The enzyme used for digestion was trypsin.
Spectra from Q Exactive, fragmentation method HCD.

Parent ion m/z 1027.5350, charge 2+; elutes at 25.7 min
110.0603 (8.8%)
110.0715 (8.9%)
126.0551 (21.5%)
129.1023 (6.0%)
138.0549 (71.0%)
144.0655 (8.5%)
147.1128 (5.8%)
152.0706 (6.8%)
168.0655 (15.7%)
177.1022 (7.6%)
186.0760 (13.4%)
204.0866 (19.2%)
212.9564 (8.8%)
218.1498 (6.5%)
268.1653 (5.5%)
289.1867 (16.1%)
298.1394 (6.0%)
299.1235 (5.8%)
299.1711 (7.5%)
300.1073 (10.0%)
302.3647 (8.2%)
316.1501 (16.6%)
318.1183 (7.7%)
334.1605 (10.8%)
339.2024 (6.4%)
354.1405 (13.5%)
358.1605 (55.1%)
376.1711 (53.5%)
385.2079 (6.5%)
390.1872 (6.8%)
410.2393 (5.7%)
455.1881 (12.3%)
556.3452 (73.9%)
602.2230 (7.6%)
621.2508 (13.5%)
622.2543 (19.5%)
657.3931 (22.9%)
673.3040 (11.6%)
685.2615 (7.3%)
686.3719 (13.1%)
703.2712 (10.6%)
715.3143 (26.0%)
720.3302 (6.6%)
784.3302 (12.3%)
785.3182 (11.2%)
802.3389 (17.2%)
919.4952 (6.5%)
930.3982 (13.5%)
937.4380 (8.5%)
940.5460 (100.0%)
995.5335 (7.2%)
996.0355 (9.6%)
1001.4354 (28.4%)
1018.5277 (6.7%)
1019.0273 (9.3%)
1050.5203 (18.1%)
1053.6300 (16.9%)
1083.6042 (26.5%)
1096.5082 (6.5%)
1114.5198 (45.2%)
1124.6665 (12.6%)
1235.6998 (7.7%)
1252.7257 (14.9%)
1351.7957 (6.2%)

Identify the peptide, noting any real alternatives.
TDHTM(ox)TVQAIPSVTPGIAAK
Estimated confidence: 99%

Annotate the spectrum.
mz,ion
110.0715,Imm-H
129.1023,y1-H2O
147.1128,y1
218.1498,y2
268.1653,int. PGI
289.1867,y3
299.1711,int. VQA
339.2024,int. PGIA
354.1405,b3
385.2079,int. PSVT
410.2393,int. QAIP
455.1881,b4
556.3452,y6
602.2230,b5
657.3931,y7
685.2615,b6-H2O
703.2712,b6
784.3302,b7-H2O
802.3389,b7
919.4952,y18^2
930.3982,b8
937.4380,b9-CH4SO
940.5460,y10
995.5335,p-CH4SO^2
996.0355,p-CH4SO^2 iso1
1001.4354,b9
1018.5277,p-H2O^2
1019.0273,p-NH3^2
1050.5203,b10-CH4SO
1053.6300,y11
1096.5082,b10-H2O
1114.5198,b10
1124.6665,y12
1235.6998,y13-NH3
1252.7257,y13
1351.7957,y14

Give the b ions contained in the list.
b3, b4, b5, b6, b7, b8, b9 and b10.

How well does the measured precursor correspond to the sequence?
The calculated value is m/z 1027.5330, and the resulting error is +2.0 ppm.